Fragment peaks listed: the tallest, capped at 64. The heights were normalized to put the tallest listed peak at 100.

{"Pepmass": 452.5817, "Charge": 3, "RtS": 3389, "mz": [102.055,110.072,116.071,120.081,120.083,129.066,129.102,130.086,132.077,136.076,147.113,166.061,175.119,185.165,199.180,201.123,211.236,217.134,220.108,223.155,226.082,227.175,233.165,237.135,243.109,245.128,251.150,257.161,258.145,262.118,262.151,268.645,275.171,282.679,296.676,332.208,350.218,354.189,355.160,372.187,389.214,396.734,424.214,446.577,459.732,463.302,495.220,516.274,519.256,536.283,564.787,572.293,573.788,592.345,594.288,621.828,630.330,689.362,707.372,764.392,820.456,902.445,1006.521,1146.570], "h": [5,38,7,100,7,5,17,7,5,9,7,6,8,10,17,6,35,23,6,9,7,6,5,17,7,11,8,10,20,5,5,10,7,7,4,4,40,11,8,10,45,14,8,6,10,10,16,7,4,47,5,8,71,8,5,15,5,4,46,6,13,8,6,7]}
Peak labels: y1 +K at 147.113, y2 +Q at 275.171, y3 +N at 389.214, y4 +F at 536.283, y4²⁺ at 268.645, y6 +DL at 764.392, y8 +IE at 1006.521, y9²⁺ +H at 572.293, y10²⁺ +V at 621.828, b3 +IVH at 350.218, b4 +I at 463.302, b5 +E at 592.345, b5²⁺ at 296.676, b6 +D at 707.372, b6²⁺ at 354.189, b7 +L at 820.456, y1-H2O at 129.102, y1-NH3 at 130.086, y2-H2O at 257.161, y2-NH3 at 258.145, y3-NH3 at 372.187, y4-NH3 at 519.256, b3-H2O at 332.208, b6-H2O at 689.362, a2 at 185.165, precursor-H2O³⁺ at 446.577, internal HI-CO at 223.155, internal VH at 237.135, internal NQ at 243.109, internal HI at 251.150, internal FN at 262.118, internal HIED at 495.220, immonium E at 102.055, immonium H at 110.072, immonium F at 120.081
Proposed sequence: IVHIEDLFNQK
Certainty: firm, 99%
Mods: none
Share of listed intensity explained: 64%
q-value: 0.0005
Taxon: Bacillus subtilis
Stretches of unproven order: none

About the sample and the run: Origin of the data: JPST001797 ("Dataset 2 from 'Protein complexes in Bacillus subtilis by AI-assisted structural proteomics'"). Sample origin: Bacillus subtilis subsp. subtilis str. 168. Sample details: strain: 168; material: cell debris (insoluble fraction); treatment: in-cell crosslinking with DSSO; fraction: SCX 14. The proteins were cleaved with trypsin. Instrument used: Q Exactive HF.